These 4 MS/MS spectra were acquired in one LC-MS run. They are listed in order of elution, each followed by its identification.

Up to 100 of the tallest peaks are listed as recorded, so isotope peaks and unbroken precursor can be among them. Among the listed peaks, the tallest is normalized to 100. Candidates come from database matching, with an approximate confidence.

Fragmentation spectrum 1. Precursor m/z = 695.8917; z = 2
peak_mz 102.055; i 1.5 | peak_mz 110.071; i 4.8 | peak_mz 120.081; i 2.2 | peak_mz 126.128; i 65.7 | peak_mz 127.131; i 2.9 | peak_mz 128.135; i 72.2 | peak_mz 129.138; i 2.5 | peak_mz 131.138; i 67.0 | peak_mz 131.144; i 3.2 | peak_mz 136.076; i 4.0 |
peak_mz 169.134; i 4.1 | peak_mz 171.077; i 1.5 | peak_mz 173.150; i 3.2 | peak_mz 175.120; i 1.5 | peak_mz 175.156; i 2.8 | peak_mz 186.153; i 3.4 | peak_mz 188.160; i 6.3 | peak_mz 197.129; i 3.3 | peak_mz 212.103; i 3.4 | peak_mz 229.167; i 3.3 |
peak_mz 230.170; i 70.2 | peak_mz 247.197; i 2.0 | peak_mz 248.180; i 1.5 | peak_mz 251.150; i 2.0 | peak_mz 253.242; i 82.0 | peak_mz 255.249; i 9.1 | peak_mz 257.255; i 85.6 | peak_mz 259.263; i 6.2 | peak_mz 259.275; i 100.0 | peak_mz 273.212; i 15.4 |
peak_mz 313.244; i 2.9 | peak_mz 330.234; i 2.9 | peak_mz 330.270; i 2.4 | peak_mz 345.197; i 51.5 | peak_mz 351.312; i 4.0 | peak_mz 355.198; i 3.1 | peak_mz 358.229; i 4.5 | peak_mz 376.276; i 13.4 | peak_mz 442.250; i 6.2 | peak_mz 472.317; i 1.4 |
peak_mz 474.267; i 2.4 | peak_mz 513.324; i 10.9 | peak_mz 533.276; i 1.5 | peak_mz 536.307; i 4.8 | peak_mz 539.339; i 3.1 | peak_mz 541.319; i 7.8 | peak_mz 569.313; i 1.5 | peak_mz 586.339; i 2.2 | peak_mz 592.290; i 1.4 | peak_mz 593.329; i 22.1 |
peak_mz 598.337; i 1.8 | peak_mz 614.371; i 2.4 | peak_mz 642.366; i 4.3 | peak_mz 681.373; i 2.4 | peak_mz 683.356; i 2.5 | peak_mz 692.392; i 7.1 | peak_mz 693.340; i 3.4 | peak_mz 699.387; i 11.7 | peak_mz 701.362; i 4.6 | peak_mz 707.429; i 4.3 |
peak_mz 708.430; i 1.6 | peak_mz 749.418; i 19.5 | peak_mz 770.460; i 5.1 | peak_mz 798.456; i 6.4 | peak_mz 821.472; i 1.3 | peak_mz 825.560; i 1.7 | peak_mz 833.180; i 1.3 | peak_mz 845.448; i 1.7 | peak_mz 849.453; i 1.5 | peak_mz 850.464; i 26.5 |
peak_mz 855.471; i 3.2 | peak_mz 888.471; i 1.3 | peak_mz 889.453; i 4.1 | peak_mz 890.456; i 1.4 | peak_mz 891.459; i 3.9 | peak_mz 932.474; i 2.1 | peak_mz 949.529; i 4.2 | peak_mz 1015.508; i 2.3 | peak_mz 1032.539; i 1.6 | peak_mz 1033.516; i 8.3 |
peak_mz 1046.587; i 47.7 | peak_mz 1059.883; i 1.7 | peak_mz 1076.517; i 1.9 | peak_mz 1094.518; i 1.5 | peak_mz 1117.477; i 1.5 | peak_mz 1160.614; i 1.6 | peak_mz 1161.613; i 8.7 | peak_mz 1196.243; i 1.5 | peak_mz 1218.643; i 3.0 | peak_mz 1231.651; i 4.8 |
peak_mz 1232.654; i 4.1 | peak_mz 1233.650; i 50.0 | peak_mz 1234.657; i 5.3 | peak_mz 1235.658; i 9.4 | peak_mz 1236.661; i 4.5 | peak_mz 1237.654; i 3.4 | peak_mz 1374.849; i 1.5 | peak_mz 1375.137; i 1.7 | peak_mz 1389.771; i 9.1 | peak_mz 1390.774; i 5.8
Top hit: (tmt)-DPVTGVGC(cam)K(tmt)
Assignment confidence: 99%
Bond coverage: 8 of 8
Species: Mytilus galloprovincialis
Stretches of unproven order: none
What each peak is: 126.128 -> reporter, 127.131 -> reporter, 128.135 -> reporter, 129.138 -> reporter, 131.138 -> reporter, 131.144 -> reporter, 230.170 -> whole tag, 345.197 -> b1, 355.198 -> internal PVTG, 376.276 -> y1, 442.250 -> b2, 513.324 -> a3, 536.307 -> y2, 541.319 -> b3, 593.329 -> y3, 614.371 -> a4, 642.366 -> b4, 681.373 -> b5-H2O, 692.392 -> y4, 699.387 -> b5, 749.418 -> y5, 770.460 -> a6, 798.456 -> b6, 850.464 -> y6, 855.471 -> b7, 949.529 -> y7, 1015.508 -> b8, 1046.587 -> y8, 1390.774 -> p

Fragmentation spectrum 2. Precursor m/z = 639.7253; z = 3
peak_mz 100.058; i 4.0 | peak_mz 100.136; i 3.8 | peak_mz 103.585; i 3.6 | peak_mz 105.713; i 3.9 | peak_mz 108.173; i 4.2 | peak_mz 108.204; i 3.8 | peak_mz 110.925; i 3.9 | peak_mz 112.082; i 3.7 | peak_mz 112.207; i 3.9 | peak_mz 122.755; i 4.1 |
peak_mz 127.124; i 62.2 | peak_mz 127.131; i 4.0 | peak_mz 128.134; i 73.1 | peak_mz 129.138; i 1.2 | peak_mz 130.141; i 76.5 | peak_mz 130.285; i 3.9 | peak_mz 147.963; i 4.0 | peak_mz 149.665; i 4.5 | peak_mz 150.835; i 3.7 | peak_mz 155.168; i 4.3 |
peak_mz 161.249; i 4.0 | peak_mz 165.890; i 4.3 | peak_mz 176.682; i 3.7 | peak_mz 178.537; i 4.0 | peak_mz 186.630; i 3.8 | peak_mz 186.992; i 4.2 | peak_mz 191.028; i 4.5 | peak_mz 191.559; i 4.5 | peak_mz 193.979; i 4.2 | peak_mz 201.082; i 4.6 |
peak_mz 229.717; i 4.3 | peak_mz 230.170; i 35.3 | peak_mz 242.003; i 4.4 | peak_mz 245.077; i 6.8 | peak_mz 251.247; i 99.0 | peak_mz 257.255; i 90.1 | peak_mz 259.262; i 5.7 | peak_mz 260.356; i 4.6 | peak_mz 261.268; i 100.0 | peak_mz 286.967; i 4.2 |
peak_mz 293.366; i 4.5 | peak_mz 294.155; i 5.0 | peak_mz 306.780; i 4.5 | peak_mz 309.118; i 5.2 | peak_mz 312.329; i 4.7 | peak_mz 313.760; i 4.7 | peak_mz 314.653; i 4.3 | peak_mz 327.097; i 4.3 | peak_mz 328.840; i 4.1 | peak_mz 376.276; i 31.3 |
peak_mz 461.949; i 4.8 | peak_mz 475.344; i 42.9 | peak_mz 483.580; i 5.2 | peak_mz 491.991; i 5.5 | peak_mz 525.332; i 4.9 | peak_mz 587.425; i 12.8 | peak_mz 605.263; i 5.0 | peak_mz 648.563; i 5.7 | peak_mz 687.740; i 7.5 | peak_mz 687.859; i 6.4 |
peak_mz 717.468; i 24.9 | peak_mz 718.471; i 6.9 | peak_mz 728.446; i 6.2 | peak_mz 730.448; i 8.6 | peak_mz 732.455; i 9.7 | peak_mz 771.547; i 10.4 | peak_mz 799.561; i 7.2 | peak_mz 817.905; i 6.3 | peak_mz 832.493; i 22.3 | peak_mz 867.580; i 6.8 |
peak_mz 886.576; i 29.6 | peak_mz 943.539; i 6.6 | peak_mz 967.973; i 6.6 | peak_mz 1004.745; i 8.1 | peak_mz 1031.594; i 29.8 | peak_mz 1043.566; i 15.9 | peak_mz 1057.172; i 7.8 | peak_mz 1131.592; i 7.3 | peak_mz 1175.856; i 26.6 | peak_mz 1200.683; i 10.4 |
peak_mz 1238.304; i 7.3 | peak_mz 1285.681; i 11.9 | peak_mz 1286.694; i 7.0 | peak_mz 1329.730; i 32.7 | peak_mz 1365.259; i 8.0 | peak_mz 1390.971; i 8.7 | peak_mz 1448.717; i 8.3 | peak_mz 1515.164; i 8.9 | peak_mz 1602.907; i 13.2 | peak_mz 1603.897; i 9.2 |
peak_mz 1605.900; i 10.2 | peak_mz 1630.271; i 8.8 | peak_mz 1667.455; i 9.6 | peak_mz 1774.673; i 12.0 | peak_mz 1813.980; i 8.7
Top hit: (tmt)-K(tmt)LADAQDEIVK(tmt)
Assignment confidence: 99%
Bond coverage: 8 of 10
Species: Mytilus galloprovincialis
Stretches of unproven order: L2-A3, A5-Q6
What each peak is: 127.124 -> reporter, 127.131 -> reporter, 128.134 -> reporter, 129.138 -> reporter, 130.141 -> reporter, 230.170 -> whole tag, 376.276 -> y1, 475.344 -> y2, 587.425 -> b1, 717.468 -> y4, 718.471 -> y4 iso1, 771.547 -> b3, 832.493 -> y5, 886.576 -> b4, 943.539 -> y6-NH3, 1031.594 -> y7, 1200.683 -> b7, 1329.730 -> b8

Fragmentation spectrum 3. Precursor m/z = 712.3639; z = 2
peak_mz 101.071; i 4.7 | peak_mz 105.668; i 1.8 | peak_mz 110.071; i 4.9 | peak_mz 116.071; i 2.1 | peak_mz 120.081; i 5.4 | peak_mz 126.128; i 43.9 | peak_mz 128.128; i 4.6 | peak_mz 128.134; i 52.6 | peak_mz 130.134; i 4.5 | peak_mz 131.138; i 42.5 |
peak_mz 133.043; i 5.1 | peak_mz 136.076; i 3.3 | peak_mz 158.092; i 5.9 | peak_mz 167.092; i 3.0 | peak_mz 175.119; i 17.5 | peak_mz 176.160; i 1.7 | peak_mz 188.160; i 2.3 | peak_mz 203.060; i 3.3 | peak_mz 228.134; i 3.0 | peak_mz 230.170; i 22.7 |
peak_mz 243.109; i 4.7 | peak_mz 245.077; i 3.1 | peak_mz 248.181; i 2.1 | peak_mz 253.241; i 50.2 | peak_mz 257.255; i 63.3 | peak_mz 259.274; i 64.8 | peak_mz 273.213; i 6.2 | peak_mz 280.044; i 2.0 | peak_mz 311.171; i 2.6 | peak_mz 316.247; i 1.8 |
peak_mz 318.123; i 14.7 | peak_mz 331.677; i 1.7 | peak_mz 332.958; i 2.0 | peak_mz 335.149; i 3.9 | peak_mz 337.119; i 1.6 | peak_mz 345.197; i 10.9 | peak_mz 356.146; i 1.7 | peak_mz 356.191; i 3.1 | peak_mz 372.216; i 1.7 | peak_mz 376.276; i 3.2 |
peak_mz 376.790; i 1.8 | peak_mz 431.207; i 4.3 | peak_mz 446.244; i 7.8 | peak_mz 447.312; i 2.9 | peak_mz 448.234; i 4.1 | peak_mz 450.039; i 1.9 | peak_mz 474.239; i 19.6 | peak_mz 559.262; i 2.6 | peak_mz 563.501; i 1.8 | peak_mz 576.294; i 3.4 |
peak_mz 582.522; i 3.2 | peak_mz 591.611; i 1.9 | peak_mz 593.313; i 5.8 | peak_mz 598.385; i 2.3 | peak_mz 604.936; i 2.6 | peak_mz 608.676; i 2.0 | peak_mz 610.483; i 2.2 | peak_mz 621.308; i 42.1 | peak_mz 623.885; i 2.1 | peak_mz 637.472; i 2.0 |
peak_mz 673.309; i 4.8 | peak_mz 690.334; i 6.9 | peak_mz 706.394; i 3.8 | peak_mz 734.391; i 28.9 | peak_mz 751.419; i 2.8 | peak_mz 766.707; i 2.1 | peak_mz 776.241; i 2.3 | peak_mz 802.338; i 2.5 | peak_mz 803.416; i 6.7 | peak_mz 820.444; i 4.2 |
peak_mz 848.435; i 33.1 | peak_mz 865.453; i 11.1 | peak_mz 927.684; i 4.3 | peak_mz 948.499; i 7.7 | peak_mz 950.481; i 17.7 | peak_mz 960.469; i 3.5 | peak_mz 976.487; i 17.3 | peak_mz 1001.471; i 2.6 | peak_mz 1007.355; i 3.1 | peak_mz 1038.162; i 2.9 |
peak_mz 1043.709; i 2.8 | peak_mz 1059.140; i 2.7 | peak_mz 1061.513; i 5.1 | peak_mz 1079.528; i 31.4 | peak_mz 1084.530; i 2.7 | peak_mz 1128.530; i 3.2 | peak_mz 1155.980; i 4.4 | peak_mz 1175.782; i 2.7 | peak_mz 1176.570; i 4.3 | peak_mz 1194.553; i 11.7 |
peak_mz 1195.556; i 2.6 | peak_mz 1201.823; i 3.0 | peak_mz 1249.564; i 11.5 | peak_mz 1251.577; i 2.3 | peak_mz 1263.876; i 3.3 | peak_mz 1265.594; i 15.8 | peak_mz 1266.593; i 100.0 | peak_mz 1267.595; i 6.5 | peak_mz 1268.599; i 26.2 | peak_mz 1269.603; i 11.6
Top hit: (tmt)-DEFLNQLC(cam)R
Assignment confidence: 99%
Bond coverage: 8 of 8
Species: Mytilus galloprovincialis
Stretches of unproven order: none
What each peak is: 101.071 -> imm Q, 120.081 -> imm F, 126.128 -> reporter, 128.128 -> reporter, 128.134 -> reporter, 130.134 -> reporter, 131.138 -> reporter, 133.043 -> imm C(cam), 158.092 -> y1-NH3, 175.119 -> y1, 230.170 -> whole tag, 318.123 -> y2-NH3, 335.149 -> y2, 345.197 -> b1, 356.191 -> internal LNQ, 431.207 -> y3-NH3, 446.244 -> a2, 448.234 -> y3, 474.239 -> b2, 559.262 -> y4-NH3, 576.294 -> y4, 593.313 -> a3, 621.308 -> b3, 673.309 -> y5-NH3, 690.334 -> y5, 706.394 -> a4, 734.391 -> b4, 803.416 -> y6, 820.444 -> a5, 848.435 -> b5, 948.499 -> a6, 950.481 -> y7, 976.487 -> b6, 1061.513 -> y8-H2O, 1079.528 -> y8

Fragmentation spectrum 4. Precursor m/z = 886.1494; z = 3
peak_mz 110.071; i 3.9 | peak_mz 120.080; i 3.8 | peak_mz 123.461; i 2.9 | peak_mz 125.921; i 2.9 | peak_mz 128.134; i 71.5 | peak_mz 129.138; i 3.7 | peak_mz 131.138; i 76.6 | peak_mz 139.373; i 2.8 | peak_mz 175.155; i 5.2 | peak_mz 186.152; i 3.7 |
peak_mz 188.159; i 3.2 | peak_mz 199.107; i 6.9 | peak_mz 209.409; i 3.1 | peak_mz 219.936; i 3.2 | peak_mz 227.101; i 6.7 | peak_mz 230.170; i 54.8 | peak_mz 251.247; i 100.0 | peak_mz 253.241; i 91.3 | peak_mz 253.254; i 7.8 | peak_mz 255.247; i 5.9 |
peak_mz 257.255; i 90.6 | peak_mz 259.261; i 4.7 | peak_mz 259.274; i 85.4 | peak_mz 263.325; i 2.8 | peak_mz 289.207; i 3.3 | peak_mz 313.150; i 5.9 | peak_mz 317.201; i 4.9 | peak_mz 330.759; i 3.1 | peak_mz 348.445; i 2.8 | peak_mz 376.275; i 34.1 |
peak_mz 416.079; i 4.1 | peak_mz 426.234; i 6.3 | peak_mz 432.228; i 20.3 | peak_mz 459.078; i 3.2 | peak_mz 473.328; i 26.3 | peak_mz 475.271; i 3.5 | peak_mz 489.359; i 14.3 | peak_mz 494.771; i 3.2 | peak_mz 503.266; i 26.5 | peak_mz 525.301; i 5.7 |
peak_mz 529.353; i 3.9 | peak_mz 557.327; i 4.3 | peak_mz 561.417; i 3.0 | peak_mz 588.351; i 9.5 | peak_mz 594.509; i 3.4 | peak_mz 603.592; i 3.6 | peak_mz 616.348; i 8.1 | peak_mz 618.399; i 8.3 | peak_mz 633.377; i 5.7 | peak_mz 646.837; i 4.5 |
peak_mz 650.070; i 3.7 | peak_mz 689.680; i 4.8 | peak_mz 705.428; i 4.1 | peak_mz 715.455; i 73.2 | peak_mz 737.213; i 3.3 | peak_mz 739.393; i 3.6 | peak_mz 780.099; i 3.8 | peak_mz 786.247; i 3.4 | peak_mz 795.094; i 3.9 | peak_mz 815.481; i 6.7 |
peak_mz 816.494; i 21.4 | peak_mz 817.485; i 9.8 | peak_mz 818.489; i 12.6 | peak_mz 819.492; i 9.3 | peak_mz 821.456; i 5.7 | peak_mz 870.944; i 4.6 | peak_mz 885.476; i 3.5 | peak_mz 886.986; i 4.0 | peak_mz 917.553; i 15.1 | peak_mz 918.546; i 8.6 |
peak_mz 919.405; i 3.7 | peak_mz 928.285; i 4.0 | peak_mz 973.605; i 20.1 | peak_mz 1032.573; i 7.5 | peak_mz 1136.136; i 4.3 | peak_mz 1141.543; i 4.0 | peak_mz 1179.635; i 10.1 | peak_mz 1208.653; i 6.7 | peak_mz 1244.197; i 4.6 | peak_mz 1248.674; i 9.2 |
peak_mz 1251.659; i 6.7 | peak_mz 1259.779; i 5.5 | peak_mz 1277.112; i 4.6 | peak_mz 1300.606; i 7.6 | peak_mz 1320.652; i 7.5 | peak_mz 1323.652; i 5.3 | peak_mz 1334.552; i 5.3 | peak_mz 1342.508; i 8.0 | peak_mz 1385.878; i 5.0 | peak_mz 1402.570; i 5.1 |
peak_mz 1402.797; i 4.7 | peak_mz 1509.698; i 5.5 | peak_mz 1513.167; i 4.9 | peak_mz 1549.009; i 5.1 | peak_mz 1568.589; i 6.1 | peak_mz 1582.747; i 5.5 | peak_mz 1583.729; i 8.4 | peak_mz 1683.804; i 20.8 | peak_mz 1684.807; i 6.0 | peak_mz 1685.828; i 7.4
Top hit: (tmt)-SDAIK(tmt)PYEDFDTTPEIK(tmt)
Assignment confidence: 99%
Bond coverage: 13 of 16
Species: Mytilus galloprovincialis
Stretches of unproven order: P6-D9
What each peak is: 120.080 -> imm F, 128.134 -> reporter, 129.138 -> reporter, 131.138 -> reporter, 230.170 -> whole tag, 289.207 -> a1, 317.201 -> b1, 376.275 -> y1, 432.228 -> b2, 475.271 -> a3, 489.359 -> y2, 503.266 -> b3, 588.351 -> a4, 616.348 -> b4, 618.399 -> y3, 715.455 -> y4, 739.393 -> b9²⁺, 816.494 -> y5, 917.553 -> y6, 973.605 -> b5, 1032.573 -> y7, 1179.635 -> y8

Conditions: The specimen is from Mytilus galloprovincialis. Sample conditions: run type: fraction series; material: gills; mixed conditions: control, solvent control (acetone) and TDCPP 10 µg/L at 7 and 28 days; extract: high pH reversed-phase peptide fraction; fraction: fraction 4. The sample was digested using trypsin. These spectra were measured on LTQ Orbitrap Elite.